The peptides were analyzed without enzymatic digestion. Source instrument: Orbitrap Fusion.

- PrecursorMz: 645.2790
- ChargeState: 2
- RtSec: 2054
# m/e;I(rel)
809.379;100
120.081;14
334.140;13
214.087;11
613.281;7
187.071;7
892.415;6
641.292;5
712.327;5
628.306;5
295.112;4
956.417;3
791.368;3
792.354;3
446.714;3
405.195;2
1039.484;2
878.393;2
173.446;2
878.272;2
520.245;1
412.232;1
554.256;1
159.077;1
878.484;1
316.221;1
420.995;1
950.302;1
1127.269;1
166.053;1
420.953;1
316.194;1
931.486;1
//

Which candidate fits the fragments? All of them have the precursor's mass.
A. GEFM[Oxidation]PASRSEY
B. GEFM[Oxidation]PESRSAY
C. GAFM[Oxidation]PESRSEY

Answer: A

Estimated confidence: 99%
Interpreted peaks: 120.081 (imm(F)) | 159.077 (a2) | 187.071 (b2) | 295.112 (int. FM[Oxidation]) | 334.140 (b3) | 405.195 (y7++) | 412.232 (int. PASR) | 554.256 (y4) | 613.281 (parent-CH4SO++) | 628.306 (int. PASRSE) | 641.292 (y5) | 712.327 (y6) | 791.368 (y7-H2O) | 792.354 (y7-NH3) | 809.379 (y7) | 892.415 (y8-CH4SO) | 956.417 (y8) | 1039.484 (y9-CH4SO)